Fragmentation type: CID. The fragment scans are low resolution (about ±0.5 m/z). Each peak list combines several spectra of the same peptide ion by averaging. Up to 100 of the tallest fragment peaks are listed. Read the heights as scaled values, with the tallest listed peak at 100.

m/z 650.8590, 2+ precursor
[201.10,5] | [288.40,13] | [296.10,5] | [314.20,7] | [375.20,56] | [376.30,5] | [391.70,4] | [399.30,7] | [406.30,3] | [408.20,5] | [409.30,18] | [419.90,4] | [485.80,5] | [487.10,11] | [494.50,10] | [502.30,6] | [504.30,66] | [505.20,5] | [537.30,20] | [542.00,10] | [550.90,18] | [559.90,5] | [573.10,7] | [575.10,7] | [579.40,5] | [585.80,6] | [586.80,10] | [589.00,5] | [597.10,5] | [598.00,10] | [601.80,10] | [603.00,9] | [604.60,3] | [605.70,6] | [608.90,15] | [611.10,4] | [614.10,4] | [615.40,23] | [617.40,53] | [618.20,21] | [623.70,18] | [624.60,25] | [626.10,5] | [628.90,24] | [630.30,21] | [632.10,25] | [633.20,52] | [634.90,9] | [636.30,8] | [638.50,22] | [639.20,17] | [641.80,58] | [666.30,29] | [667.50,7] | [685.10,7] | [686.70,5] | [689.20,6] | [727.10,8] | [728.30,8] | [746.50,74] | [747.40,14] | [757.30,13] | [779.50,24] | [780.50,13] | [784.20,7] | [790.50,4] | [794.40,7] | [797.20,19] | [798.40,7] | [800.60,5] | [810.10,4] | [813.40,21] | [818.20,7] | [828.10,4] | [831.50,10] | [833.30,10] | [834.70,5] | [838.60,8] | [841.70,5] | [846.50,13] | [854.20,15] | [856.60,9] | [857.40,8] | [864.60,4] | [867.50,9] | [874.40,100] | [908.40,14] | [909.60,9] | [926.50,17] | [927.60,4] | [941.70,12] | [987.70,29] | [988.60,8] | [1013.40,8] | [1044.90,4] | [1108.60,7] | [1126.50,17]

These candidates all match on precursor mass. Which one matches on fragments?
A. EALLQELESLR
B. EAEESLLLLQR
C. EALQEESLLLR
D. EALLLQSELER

A, EALLQELESLR. The b and y ion matches total 16 for A, 5 for B, 10 for C and 9 for D.

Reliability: confident
Peak annotations: 201.10 b2, 288.40 y2, 296.10 b3-H2O, 314.20 b3, 375.20 y3, 376.30 y3 iso1, 399.30 a4, 409.30 b4-H2O, 494.50 y8^2, 504.30 y4, 505.20 y4 iso1, 537.30 b5-H2O, 550.90 y9^2, 617.40 y5, 641.80 prec-H2O^2, 666.30 b6-H2O, 746.50 y6, 747.40 y6 iso1, 779.50 b7-H2O, 780.50 b7-H2O iso1, 874.40 y7, 908.40 b8-H2O, 909.60 b8-H2O iso1, 926.50 b8, 927.60 b8 iso1, 987.70 y8, 988.60 y8 iso1, 1013.40 b9, 1108.60 b10-H2O, 1126.50 b10